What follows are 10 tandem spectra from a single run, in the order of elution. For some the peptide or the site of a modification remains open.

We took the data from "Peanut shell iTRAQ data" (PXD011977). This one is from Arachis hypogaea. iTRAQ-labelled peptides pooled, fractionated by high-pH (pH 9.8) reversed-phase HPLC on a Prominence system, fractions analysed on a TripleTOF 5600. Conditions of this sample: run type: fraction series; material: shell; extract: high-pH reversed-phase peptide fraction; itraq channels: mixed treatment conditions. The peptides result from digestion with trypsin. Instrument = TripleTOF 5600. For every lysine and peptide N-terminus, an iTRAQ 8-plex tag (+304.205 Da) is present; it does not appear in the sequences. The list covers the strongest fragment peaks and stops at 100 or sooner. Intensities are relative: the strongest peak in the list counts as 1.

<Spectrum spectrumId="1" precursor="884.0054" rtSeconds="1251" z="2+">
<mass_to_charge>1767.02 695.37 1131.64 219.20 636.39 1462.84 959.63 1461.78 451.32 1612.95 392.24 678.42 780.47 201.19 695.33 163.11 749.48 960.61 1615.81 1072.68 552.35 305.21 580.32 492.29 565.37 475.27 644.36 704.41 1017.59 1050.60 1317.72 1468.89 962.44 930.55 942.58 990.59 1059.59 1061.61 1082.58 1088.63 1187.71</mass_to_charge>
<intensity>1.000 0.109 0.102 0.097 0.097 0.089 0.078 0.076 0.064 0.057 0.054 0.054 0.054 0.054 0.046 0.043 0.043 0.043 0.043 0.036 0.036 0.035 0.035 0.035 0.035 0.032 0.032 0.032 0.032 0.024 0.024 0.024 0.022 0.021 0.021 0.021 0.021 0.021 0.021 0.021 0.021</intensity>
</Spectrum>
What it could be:
1) STSDLPIIANK [99%]
Precursor error: -24.7 ppm; Share of listed intensity explained: 22%; Protein match: Enoyl reductase (ER) domain-containing protein (Ahy_B03g067565, A0A445A786); Organism: Arachis hypogaea; Neutral mass: 1765.996 Da
Peak labels:
m/z 451.32: y1
m/z 565.37: y2
m/z 636.39: y3
m/z 749.48: y4
m/z 959.63: y6
m/z 1187.71: y8
m/z 392.24: b1
m/z 580.32: b3
m/z 1131.64: b8
m/z 942.58: y6-NH3
m/z 475.27: b2-H2O
m/z 305.21: whole tag

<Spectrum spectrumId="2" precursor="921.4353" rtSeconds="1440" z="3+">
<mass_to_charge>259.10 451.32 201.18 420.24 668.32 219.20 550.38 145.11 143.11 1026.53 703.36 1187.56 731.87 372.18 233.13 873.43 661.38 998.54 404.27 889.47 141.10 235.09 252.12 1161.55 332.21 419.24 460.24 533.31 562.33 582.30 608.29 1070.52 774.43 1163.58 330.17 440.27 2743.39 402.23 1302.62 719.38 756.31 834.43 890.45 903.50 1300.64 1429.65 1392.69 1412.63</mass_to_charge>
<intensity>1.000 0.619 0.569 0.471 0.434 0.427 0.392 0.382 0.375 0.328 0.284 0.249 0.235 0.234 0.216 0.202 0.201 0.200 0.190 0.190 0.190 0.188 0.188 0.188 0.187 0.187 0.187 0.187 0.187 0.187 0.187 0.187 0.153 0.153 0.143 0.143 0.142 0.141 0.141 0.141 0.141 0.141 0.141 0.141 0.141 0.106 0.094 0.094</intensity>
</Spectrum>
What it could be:
1) DLQNNHHVAEIADYAVSEYNR [90%]
Precursor error: -18.9 ppm; Share of listed intensity explained: 20%; Protein match: Cystatin domain-containing protein (Ahy_B04g069555, A0A444ZCY5); Organism: Arachis hypogaea; Neutral mass: 2761.284 Da
Peak labels:
m/z 1187.56: y10
m/z 1300.64: y11
m/z 1429.65: y12
m/z 420.24: b1
m/z 661.38: b3
m/z 889.47: b5
m/z 1026.53: b6
m/z 1163.58: b7
m/z 582.30: b7^2+
m/z 731.87: b10^2+
m/z 1412.63: y12-NH3

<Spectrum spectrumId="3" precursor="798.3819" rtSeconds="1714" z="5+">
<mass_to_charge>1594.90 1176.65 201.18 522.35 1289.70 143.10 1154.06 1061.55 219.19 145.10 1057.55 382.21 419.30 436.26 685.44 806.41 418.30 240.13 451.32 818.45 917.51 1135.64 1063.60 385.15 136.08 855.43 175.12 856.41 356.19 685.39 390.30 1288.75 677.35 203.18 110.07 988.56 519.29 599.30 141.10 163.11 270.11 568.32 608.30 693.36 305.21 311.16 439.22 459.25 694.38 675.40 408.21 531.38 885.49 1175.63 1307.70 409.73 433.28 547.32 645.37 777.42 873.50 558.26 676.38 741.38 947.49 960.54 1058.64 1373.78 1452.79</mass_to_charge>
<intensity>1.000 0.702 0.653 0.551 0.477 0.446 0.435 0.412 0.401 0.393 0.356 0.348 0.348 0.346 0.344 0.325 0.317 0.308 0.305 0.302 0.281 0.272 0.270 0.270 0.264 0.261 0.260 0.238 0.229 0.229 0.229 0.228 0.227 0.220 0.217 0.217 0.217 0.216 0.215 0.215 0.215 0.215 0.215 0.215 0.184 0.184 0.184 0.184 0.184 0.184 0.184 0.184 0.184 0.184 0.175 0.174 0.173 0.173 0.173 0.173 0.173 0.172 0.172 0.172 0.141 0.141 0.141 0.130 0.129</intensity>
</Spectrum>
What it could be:
1) RIEDVAFATANQHYEQEPDGDGGSAVQLYAK [60%]
2) another sequence or form [40%]
Neutral mass: 3986.873 Da
Peak labels:
m/z 451.32: y1
m/z 522.35: y2
m/z 409.73: b4^2+
m/z 988.56: b6
m/z 1135.64: b7
m/z 568.32: b7^2+
m/z 1307.70: b9
m/z 1154.06: b17^2+
m/z 1452.79: y12-NH3
m/z 685.44: b3-H2O
m/z 1289.70: b9-H2O
m/z 645.37: b9-H2O^2+
m/z 270.11: internal PDG
m/z 110.07: immonium H
m/z 136.08: immonium Y
m/z 305.21: whole tag

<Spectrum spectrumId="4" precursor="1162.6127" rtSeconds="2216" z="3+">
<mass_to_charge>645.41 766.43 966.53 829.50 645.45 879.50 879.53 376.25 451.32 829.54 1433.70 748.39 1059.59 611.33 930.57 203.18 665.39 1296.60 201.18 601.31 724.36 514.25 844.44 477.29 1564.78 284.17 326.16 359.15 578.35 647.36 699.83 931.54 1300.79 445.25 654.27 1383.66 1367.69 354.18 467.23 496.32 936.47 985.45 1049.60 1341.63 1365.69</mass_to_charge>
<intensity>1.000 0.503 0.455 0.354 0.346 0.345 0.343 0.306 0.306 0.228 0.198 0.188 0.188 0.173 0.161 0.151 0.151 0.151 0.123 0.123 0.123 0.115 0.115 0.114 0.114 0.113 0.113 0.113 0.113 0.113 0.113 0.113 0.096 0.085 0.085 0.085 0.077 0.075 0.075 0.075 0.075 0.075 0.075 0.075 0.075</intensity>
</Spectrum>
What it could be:
1) ATTSTISTNDSSLASTITELQETPSPPK [90%]
Precursor error: -2.4 ppm; Share of listed intensity explained: 54%; Protein match: Fungal lipase-type domain-containing protein (Ahy_A06g026395, A0A445CKC6); Organism: Arachis hypogaea; Neutral mass: 3484.816 Da
Peak labels:
m/z 451.32: y1
m/z 645.41: y3
m/z 829.50: y5
m/z 930.57: y6
m/z 1059.59: y7
m/z 376.25: b1
m/z 477.29: b2
m/z 578.35: b3
m/z 665.39: b4
m/z 766.43: b5
m/z 879.50: b6
m/z 966.53: b7
m/z 1383.66: b11
m/z 647.36: b4-H2O
m/z 1049.60: b8-H2O
m/z 1365.69: b11-H2O
m/z 359.15: internal QET

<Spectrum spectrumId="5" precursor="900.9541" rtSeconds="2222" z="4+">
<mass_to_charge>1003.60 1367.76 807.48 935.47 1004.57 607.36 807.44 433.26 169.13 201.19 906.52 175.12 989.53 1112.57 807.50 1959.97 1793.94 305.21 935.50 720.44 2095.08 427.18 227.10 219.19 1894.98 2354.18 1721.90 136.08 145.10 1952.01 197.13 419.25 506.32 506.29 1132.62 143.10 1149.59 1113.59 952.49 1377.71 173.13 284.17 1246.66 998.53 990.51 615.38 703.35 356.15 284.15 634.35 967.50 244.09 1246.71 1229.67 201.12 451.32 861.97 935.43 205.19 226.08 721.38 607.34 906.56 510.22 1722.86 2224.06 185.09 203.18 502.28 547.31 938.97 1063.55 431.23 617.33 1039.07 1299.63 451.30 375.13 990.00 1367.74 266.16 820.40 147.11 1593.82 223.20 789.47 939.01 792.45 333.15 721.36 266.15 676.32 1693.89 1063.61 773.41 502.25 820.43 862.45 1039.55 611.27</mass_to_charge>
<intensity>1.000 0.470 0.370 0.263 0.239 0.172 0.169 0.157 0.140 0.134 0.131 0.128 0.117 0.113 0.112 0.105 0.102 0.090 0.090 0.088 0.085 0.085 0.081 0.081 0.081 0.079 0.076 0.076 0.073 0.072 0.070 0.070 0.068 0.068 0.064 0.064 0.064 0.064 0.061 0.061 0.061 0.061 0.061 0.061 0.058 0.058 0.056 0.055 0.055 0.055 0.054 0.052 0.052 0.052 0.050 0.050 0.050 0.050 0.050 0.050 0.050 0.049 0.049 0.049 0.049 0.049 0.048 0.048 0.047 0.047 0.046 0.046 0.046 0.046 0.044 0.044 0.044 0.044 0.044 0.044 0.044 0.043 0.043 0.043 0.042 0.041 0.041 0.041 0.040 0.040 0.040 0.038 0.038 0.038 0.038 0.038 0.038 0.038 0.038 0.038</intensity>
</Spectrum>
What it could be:
1) QNSSVDKPEEATTVEMNEPVSLTFALR [99%]
Precursor error: -20.2 ppm; Share of listed intensity explained: 56%; Protein match: DNA sliding clamp PCNA (Ahy_A06g026732, A0A445CLH1); Organism: Arachis hypogaea; Neutral mass: 3599.787 Da
Peak labels:
m/z 175.12: y1
m/z 506.32: y4
m/z 607.36: y5
m/z 720.44: y6
m/z 807.48: y7
m/z 906.56: y8
m/z 1003.60: y9
m/z 1132.62: y10
m/z 1246.66: y11
m/z 1377.71: y12
m/z 433.26: b1
m/z 547.31: b2
m/z 634.35: b3
m/z 721.38: b4
m/z 820.43: b5
m/z 935.47: b6
m/z 1367.76: b7
m/z 861.97: b10^2+
m/z 1793.94: b11
m/z 1894.98: b12
m/z 998.53: b13^2+
m/z 2095.08: b14
m/z 1112.57: b15^2+
m/z 1299.63: b18^2+
m/z 789.47: y7-H2O
m/z 1229.67: y11-NH3
m/z 703.35: b4-H2O
m/z 939.01: b12-H2O^2+
m/z 989.53: b13-H2O^2+
m/z 990.00: b13-NH3^2+
m/z 1039.07: b14-H2O^2+
m/z 1039.55: b14-NH3^2+
m/z 792.45: a5
m/z 201.12: internal TV
m/z 226.08: internal NE-H2O
m/z 227.10: internal PE
m/z 244.09: internal NE
m/z 356.15: internal PEE
m/z 375.13: internal EMN
m/z 427.18: internal PEEA
m/z 305.21: whole tag
m/z 990.51: b13-NH3^2+ 13C

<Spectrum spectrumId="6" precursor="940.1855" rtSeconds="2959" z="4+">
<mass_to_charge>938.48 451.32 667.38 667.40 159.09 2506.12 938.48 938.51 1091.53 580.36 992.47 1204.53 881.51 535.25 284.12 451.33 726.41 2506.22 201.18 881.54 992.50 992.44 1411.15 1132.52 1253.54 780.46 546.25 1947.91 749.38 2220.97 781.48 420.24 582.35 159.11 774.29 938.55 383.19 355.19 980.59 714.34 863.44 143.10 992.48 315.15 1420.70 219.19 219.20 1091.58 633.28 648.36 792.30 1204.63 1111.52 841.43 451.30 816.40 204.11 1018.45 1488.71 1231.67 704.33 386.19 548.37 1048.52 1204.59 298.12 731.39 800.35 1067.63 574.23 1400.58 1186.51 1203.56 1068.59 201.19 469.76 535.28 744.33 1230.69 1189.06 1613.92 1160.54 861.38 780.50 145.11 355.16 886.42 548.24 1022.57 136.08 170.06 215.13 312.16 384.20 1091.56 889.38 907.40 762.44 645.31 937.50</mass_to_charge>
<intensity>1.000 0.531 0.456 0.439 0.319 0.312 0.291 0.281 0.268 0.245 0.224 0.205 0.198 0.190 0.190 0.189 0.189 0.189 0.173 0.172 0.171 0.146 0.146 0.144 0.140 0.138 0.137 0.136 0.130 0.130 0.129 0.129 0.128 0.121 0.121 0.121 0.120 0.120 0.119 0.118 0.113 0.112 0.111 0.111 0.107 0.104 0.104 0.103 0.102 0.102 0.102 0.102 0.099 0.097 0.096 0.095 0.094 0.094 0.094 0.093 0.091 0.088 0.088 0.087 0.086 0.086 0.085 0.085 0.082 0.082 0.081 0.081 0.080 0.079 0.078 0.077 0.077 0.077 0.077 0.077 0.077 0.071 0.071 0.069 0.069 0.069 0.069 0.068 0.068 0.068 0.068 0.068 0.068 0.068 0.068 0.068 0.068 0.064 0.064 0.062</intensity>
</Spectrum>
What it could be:
1) DDLTNEVLTDGWFHTGDVGEWQPDGSMK [99%]
Precursor error: -18.6 ppm; Share of listed intensity explained: 30%; Neutral mass: 3756.713 Da
Peak labels:
m/z 451.32: y1
m/z 582.35: y2
m/z 726.41: y4
m/z 841.43: y5
m/z 938.48: y6
m/z 420.24: b1
m/z 648.36: b3
m/z 749.38: b4
m/z 863.44: b5
m/z 992.48: b6
m/z 1091.56: b7
m/z 1204.63: b8
m/z 1420.70: b10
m/z 1947.91: b14
m/z 1160.54: b18^2+
m/z 1189.06: b19^2+
m/z 2506.12: b20
m/z 355.19: y4-NH3^2+
m/z 1048.52: y7-H2O
m/z 1132.52: y17-NH3^2+
m/z 731.39: b4-H2O
m/z 159.09: immonium W

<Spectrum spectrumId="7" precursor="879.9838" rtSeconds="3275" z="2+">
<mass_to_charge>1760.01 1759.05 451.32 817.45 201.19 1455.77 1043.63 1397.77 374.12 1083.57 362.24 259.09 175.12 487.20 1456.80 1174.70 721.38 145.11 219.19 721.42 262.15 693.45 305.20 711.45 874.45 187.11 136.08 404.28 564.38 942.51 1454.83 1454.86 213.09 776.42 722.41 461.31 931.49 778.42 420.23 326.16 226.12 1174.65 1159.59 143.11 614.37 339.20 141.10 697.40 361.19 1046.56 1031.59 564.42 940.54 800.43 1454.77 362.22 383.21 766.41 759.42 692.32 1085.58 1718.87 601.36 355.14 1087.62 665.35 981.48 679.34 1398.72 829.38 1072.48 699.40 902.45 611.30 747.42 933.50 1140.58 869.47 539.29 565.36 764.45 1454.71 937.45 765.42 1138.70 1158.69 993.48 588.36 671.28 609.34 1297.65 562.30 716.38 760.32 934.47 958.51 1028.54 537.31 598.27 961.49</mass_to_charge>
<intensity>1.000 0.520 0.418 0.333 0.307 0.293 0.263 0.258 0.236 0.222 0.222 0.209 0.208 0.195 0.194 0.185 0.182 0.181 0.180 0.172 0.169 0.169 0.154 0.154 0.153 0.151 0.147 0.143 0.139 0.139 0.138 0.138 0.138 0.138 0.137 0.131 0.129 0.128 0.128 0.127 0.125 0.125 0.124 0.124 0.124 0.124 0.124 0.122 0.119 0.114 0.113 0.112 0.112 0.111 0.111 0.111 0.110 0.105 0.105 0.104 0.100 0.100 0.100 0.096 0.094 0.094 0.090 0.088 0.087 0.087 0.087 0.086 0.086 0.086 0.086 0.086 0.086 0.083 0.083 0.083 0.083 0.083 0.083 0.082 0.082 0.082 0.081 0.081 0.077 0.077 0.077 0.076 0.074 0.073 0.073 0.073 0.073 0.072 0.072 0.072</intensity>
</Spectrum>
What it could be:
1) GPAADLIPVLFGER [90%]
Precursor error: -25.7 ppm; Share of listed intensity explained: 13%; Neutral mass: 1757.953 Da
Peak labels:
m/z 175.12: y1
m/z 361.19: y3
m/z 817.45: y7
m/z 1043.63: y9
m/z 1397.77: y13
m/z 699.40: y13^2+
m/z 362.24: b1
m/z 601.36: b4
m/z 716.38: b5
m/z 1138.70: b9
m/z 800.43: y7-NH3

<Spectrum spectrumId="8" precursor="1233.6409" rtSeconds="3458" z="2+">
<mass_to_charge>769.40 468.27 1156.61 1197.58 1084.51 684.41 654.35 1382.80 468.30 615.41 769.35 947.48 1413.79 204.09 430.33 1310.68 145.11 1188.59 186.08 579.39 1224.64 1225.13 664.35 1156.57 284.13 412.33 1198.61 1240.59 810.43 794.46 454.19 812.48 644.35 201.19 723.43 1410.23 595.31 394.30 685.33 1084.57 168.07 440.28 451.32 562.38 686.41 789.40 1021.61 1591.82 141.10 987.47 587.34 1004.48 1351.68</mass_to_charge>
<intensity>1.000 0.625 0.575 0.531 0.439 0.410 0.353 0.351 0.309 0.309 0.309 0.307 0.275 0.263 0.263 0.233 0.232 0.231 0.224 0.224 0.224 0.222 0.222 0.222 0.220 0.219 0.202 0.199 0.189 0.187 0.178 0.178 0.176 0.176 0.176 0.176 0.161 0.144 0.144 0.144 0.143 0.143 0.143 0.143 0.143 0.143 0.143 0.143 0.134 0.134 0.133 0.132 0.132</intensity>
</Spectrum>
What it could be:
1) YWDWELINETQPIWLR [90%]
Precursor error: -0.6 ppm; Share of listed intensity explained: 33%; Neutral mass: 2465.267 Da
Peak labels:
m/z 684.41: y5
m/z 812.48: y6
m/z 1156.61: y9
m/z 1382.80: y11
m/z 468.27: b1
m/z 654.35: b2
m/z 1084.51: b5
m/z 1197.58: b6
m/z 1310.68: b7
m/z 440.28: a1
m/z 1224.64: p-H2O^2+
m/z 1225.13: p-NH3^2+

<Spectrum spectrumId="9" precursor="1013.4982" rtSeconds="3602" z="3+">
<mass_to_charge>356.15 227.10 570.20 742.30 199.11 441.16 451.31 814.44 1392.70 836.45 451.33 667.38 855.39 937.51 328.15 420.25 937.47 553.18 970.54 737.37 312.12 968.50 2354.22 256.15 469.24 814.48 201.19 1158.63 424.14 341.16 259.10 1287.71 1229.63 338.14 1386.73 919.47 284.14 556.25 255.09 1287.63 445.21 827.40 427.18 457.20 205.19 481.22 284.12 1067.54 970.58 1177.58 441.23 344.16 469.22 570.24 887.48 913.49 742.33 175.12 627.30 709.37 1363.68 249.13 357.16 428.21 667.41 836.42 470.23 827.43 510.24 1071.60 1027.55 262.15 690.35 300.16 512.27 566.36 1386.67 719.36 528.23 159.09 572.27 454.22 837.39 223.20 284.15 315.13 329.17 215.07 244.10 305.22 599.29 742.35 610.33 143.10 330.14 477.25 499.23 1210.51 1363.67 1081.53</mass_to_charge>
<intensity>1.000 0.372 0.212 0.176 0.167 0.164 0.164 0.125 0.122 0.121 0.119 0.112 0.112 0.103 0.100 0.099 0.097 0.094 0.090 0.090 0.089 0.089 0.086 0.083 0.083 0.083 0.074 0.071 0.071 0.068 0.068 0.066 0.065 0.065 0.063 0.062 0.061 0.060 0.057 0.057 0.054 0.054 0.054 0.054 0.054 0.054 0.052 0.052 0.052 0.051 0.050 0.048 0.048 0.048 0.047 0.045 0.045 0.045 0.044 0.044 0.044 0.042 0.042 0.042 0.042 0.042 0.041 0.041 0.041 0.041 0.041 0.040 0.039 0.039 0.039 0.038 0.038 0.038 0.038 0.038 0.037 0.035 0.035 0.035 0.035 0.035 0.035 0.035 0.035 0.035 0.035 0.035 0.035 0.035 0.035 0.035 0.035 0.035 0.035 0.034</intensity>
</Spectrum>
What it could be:
1) DGPYVTPEEAVAIYTTTVHWLESR [90%]
Precursor error: -20.1 ppm; Share of listed intensity explained: 12%; Protein match: MPN domain-containing protein (Ahy_A07g037399, A0A445CIN5); Organism: Arachis hypogaea; Neutral mass: 3037.473 Da
Peak labels:
m/z 175.12: y1
m/z 262.15: y2
m/z 690.35: y5
m/z 827.43: y6
m/z 1027.55: y8
m/z 1229.63: y10
m/z 1392.70: y11
m/z 420.25: b1
m/z 737.37: b4
m/z 836.45: b5
m/z 1363.67: b10
m/z 719.36: b4-H2O
m/z 919.47: b6-H2O
m/z 159.09: immonium W

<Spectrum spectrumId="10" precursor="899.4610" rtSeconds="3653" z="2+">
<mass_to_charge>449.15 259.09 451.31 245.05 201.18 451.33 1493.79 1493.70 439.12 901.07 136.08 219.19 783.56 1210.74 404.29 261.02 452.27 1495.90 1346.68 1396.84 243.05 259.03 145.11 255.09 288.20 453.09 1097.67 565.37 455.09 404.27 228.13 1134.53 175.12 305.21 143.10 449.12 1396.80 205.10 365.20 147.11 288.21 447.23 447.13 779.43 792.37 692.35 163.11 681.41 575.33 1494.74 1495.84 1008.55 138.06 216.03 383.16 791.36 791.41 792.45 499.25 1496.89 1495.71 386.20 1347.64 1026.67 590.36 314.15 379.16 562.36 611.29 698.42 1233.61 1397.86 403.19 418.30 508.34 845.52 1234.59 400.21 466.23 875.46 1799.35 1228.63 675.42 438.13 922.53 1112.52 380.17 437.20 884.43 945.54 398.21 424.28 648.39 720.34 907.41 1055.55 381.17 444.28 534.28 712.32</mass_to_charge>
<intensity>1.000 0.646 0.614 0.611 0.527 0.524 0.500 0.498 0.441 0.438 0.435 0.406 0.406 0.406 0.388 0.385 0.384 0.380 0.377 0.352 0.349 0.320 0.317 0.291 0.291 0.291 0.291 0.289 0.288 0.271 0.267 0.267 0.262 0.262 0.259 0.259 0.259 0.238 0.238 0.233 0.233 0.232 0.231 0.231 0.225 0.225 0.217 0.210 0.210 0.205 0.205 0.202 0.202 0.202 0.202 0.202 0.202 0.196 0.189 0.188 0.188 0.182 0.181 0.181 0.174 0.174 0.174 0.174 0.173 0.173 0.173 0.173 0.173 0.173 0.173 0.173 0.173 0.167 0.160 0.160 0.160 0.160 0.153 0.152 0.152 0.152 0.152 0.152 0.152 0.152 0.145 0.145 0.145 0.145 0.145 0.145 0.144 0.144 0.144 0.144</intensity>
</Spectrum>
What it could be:
1) FLVDIDAWMDLR [90%]
Precursor error: -20.2 ppm; Share of listed intensity explained: 10%; Protein match: dihydroneopterin aldolase (Ahy_A02g005739, A0A445E7U6); Organism: Arachis hypogaea; Neutral mass: 1796.907 Da
Peak labels:
m/z 175.12: y1
m/z 288.20: y2
m/z 534.28: y4
m/z 720.34: y5
m/z 1134.53: y9
m/z 1233.61: y10
m/z 1346.68: y11
m/z 452.27: b1
m/z 565.37: b2
m/z 386.20: y3-NH3